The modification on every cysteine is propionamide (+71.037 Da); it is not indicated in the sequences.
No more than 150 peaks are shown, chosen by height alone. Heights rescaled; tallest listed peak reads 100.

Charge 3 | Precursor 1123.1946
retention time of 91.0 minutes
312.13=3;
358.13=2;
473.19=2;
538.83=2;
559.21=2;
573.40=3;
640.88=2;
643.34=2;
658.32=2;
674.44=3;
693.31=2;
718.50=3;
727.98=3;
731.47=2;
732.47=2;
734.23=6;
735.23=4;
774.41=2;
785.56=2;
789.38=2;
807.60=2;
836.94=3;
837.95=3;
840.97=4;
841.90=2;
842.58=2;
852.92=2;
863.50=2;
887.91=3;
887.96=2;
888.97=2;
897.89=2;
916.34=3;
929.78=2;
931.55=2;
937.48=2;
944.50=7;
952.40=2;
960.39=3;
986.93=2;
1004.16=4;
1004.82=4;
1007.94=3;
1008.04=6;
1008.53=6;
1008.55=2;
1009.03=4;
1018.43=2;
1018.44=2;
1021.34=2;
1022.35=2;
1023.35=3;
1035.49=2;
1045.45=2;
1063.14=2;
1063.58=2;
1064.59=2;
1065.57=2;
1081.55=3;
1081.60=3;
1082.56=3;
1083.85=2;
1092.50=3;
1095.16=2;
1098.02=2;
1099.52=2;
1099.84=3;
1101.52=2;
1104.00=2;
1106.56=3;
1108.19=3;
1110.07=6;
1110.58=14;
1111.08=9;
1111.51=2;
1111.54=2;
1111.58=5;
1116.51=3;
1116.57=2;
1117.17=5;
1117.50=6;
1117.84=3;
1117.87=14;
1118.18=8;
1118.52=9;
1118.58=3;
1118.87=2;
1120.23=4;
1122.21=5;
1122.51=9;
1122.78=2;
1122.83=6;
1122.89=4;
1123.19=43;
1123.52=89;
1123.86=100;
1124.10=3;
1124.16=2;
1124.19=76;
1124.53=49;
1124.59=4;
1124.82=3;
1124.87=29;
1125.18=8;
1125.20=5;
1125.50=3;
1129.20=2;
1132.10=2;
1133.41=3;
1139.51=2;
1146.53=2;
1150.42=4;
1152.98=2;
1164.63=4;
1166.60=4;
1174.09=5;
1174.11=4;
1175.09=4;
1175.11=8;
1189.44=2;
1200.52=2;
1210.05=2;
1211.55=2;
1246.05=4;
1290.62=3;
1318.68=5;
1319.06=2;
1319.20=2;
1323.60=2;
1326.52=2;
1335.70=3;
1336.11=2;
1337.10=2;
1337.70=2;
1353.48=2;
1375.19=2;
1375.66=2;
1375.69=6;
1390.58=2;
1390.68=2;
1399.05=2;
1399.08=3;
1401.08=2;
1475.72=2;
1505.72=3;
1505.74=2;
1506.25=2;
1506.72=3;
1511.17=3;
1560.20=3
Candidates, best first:
* (+27.99)-EAESCDCLQGFQLTHSLGGGTGSGMGTLLISK | 45%
* (+27.99)-EAESCDCLQGFQLTHSLGGGTGSGMGTLLLSK | 45%
Neutral mass: 3366.562 Da
Labelled peaks, assuming the first:
- 1123.86: precursor^3+2i
- 1123.52: precursor^3+i
- 1124.19: precursor^3+3i
- 1123.19: precursor^3
- 1110.58: y23^2+i
- 1111.08: y23^2+2i
- 1118.18: precursor-18^3+3i
- 1117.50: precursor-18^3+i
- 1110.07: y23^2
- 1008.04: y21^2
- 734.23: b6
- 1375.69: y27^2+i
- 1318.68: y15-17
- 1111.58: y23^2+3i
- 1117.17: precursor-18^3
- 1174.11: y24^2
- 735.23: b6+i
- 1004.16: y29^3
- 1164.63: y12
- 1505.72: y29^2
- 1335.70: y15
- 1511.17: b29^2
- 573.40: y5
- 1081.55: y22^2
- 960.39: b16^2
- 836.94: y18^2
- 1007.94: b17-18^2
- 674.44: y6
- 1117.84: precursor-18^3+2i
- 358.13: b3
- 1021.34: b8
- 1353.48: b11
- 731.47: y7
- 1063.58: y11
- 1375.19: y27^2
- 1008.55: y21^2+i
- 1319.06: b25^2
- 732.47: y7+i
- 1045.45: b18^2
- 1152.98: b21^2
- 1022.35: b8+i

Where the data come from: Species: Homo sapiens. Proteolysis was carried out with trypsin. Which instrument? timsTOF Pro.